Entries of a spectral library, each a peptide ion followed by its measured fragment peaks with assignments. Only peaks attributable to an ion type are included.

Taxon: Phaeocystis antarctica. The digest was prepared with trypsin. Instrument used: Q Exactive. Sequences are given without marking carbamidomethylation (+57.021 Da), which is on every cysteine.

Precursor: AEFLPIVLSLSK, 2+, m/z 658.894
120.08:100 immonium F
201.09:51 b2+
129.10:36 y1-H2O+
102.06:28 immonium E
147.11:27 y1+
856.55:26 y8+
348.15:25 b3+
173.09:22 a2+
130.09:14 y1-NH3+
310.21:12 PIV internal
646.41:8 y6+
547.34:6 y5+
428.78:6 y8++
423.29:3 LPIV internal
234.14:3 y2+
510.32:3 PIVLS internal
Estimated confidence: high, 99%